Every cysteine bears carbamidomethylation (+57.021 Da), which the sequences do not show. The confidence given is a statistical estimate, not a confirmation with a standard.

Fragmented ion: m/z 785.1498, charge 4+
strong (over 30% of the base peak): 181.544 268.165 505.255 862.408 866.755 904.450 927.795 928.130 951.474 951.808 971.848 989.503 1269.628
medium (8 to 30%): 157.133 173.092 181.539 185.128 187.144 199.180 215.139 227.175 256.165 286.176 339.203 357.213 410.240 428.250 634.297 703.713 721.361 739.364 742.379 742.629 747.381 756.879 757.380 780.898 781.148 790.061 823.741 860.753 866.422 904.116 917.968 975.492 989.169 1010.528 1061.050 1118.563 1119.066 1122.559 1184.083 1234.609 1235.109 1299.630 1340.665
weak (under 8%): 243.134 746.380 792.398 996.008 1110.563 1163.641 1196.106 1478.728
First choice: ATLAALETMDTGKPFLHAFFIDLEGCIR, probability 99%
Modifications: only the fixed ones
Chemical formula: C142H221N35O41S2
Calculated monoisotopic mass: 3136.5726 Da
Precursor error: -0.8 ppm
Matched intensity: 77%
Bonds covered: 20 of 27
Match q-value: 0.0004
From protein: Retinaldehyde dehydrogenase 3 (ALDH1A3, P47895)
Organism: Homo sapiens
Observed mass: 3136.570 Da
Order not fixed by the main ion series: A1-T2, G12-K13, P14-L16, G25-R28
Assigned peaks: 505.255 = y(4), 634.297 = y(5), 747.381 = y(6), 862.408 = y(7), 975.492 = y(8), 1122.559 = y(9), 1269.628 = y(10), 1340.665 = y(11), 739.364 = y(12)(2+), 917.968 = y(15)(2+), 1010.528 = y(17)(2+), 1061.050 = y(18)(2+), 1118.563 = y(19)(2+), 1184.083 = y(20)(2+), 1234.609 = y(21)(2+), 866.422 = y(22)(3+), 904.116 = y(23)(3+), 927.795 = y(24)(3+), 951.474 = y(25)(3+), 989.169 = y(26)(3+), 173.092 = b(2), 286.176 = b(3), 357.213 = b(4), 428.250 = b(5), 1196.106 = b(22)(2+), 268.165 = b(3)-18, 339.203 = b(4)-18, 410.240 = b(5)-18, 780.898 = prec-17(4+), 157.133 = int(LA-28), 185.128 = int(LA), 187.144 = int(TL-28), 215.139 = int(TL), 243.134 = int(LE), 256.165 = int(LAA), 781.148 = prec-17(4+)+i, 866.755 = y(22)(3+)+i, 904.450 = y(23)(3+)+i, 928.130 = y(24)(3+)+i, 951.808 = y(25)(3+)+i, 989.503 = y(26)(3+)+i, 1119.066 = y(19)(2+)+i, 1235.109 = y(21)(2+)+i

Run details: Source species: Homo sapiens. Proteasomes in HCT116 cells with a biotin-tagged RPN11 subunit were crosslinked in situ with SDA and UV light. Crosslinked proteasomes were pulled down and analysed by crosslinking mass spectrometry to map interactions. Crosslinked peptides were enriched by size-exclusion and strong cation exchange fractionation. Recorded for this sample: strain: HCT116; material: cells; genotype: RPN11 biotin-TEV tagged knock-in; treatment: in situ SDA UV crosslinking. Enzyme: trypsin. Tandem mass spectra were obtained on Orbitrap Eclipse.